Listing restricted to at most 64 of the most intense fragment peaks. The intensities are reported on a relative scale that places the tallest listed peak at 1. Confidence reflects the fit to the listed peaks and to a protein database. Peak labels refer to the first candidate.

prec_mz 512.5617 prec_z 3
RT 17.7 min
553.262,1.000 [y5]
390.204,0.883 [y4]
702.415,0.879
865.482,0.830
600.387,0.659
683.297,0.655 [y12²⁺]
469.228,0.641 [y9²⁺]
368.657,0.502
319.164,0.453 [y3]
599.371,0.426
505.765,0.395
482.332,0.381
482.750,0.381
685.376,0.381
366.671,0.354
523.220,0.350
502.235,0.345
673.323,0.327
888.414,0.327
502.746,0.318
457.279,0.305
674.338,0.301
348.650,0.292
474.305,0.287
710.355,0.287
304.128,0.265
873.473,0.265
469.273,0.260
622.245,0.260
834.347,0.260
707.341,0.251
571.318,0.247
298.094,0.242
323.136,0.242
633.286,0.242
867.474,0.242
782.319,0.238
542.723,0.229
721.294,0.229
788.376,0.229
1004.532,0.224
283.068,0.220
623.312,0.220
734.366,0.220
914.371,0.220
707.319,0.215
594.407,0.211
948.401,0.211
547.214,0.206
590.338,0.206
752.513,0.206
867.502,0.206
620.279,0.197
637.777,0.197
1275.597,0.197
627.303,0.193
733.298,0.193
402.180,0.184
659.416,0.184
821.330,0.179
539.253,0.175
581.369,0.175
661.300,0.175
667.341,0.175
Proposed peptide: GIC[+57.0215]HMQANAYAN[+0.9840]GK
Posterior probability: 0.45
Runners-up: none of these 0.55

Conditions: Sample species: Flavobacterium johnsoniae. Proteins were cut into peptides with trypsin. Instrument: timsTOF Pro.